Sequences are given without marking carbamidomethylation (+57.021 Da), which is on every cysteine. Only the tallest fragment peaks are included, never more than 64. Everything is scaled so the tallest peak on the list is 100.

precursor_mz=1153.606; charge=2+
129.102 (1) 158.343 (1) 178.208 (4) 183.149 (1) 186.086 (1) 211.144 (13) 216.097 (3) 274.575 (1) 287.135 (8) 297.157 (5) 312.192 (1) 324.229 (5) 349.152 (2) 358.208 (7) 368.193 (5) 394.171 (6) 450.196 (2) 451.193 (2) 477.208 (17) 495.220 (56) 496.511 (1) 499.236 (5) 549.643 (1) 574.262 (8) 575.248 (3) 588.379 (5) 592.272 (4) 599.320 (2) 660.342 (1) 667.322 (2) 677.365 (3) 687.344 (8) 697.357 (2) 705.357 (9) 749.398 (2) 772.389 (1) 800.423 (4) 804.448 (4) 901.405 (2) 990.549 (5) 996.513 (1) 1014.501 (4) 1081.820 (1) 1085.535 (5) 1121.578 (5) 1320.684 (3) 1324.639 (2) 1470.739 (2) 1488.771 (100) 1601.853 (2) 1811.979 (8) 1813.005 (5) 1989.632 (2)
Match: [-17.0265]-QPANTPLIPAQAMSVTDLAASVK, 90%
Elemental formula: C101H168N26O33S; Calculated monoisotopic mass: 2305.1988 Da; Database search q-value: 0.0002; Observed mass: 2305.197 Da; Order not shown by the fragments: Q1-N4, P9-A10, Q11-A12, S14-V15, T16-K23
Assigned peaks:
mz,ion
129.102,y1-H2O+
183.149,PL-CO internal
186.086,AN internal
211.144,PL internal
216.097,NT internal
287.135,ANT internal
297.157,PAQ internal
312.192,TPL internal
324.229,PLI internal
368.193,PAQA internal
394.171,b4+
477.208,b5-H2O+
495.220,b5+
499.236,PAQAM internal
574.262,b6-H2O+
575.248,b6-NH3+
592.272,b6+
677.365,a7+
687.344,b7-H2O+
705.357,b7+
800.423,b8-H2O+
804.448,y8+
990.549,y10+
1121.578,y11+
1320.684,y13+
1488.771,y15+
1601.853,y16+
1811.979,y18+

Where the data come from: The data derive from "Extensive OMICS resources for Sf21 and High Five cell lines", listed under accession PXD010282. Species listed for the study: Spodoptera frugiperda and Trichoplusia ni. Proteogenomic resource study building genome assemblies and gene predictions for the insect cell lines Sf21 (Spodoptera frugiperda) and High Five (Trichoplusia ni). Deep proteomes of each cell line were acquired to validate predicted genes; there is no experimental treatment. Conditions of this sample: strain: High Five; material: cells; extract: tryptic peptides, high pH reversed-phase prefractionated; method: MaxQuant Andromeda peak list, HCD FTMS. Enzyme used for proteolysis: trypsin. Processing: isotope clusters collapsed and converted to charge 1; other peaks left as measured.